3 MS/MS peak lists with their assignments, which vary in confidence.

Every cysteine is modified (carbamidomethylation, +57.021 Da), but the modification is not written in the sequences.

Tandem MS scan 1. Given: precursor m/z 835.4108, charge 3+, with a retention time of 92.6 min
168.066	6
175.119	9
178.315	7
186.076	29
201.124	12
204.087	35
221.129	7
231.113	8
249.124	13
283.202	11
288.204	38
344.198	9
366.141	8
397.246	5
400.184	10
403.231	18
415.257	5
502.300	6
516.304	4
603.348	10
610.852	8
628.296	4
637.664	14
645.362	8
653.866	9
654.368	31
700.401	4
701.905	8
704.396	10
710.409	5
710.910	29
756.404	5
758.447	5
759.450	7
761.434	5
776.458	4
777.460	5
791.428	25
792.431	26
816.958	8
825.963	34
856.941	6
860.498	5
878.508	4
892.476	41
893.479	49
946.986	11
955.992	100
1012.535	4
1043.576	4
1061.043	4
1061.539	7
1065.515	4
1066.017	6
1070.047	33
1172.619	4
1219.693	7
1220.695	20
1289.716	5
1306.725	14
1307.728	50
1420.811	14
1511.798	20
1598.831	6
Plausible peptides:
* DIPTNSPELEETLTHTITK and O-linked sugar of composition HexNAc1Hex1 (+365.132 Da), position not fixed by the fragments: fairly high, 90%
Fragment assignments: 700.401 y(6); 1043.576 y(9); 1172.619 y(10); 1511.798 y(13); 756.404 y(13)^2+; 1598.831 y(14); 856.941 y(15)^2+; 955.992 y(17)^2+; 637.664 y(17)^3+; 1012.535 y(18)^2+; 628.296 b(6); 946.986 y(17)-H2O^2+; 201.124 a(2); 168.066 HexNAc-2H2O; 186.076 HexNAc-H2O; 204.087 HexNAc; 366.141 HexHexNAc; 1070.047 Y0^2+; 400.184 internal PTNS

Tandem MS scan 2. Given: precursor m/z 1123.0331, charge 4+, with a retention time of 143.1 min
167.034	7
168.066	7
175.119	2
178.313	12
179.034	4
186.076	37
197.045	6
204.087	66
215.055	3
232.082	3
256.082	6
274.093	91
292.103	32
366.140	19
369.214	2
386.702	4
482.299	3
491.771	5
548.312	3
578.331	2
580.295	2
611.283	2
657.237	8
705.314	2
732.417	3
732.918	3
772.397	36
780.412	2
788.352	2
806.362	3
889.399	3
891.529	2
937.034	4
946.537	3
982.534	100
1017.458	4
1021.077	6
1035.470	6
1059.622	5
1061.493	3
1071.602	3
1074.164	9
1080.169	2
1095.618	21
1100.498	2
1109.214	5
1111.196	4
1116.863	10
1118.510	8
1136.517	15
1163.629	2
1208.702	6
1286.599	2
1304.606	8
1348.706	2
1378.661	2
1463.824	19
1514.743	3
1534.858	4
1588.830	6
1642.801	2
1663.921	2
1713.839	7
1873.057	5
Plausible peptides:
* IEETTMTTQTPAPIQAPSAILPLPGQSVER + O-linked sugar of composition HexNAc2Hex2NeuAc2 (+1312.455 Da) (site open): fairly high, 90%
Fragment assignments: 175.119 y(1); 772.397 y(7); 386.702 y(7)^2+; 982.534 y(9); 491.771 y(9)^2+; 1095.618 y(10); 548.312 y(10)^2+; 1208.702 y(11); 1463.824 y(14); 732.417 y(14)^2+; 1534.858 y(15); 1873.057 y(18); 937.034 y(18)^2+; 1021.077 y(20)^2+; 1071.602 y(21)^2+; 705.314 b(6); 806.362 b(7); 1035.470 b(9); 1136.517 b(10); 1304.606 b(12); 1514.743 b(14); 1642.801 b(15); 1713.839 b(16); 788.352 b(7)-H2O; 889.399 b(8)-H2O; 1017.458 b(9)-H2O; 1118.510 b(10)-H2O; 1286.599 b(12)-H2O; 168.066 HexNAc-2H2O; 186.076 HexNAc-H2O; 204.087 HexNAc; 274.093 NeuAc-H2O; 292.103 NeuAc; 366.140 HexHexNAc; 657.237 HexHexNAcNeuAc; 1588.830 Y0^2+; 369.214 internal PSAI; 482.299 internal PSAIL; 578.331 internal PAPIQA; 732.918 y(14)^2+ isotope

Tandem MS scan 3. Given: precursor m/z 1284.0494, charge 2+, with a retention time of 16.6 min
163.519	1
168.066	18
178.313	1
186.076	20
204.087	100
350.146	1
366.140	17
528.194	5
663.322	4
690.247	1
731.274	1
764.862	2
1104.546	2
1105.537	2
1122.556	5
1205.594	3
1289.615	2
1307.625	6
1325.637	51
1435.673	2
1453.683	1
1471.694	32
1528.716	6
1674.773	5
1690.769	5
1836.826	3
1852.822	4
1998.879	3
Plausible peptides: none found

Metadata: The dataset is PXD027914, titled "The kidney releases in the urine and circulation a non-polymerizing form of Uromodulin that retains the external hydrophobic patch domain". Species of origin: Homo sapiens. Conditions of this sample: method: Orbitrap Fusion Lumos, trypsin digest, EThcD. The protein sample was treated with trypsin for digestion. MS/MS fragmentation: HCD.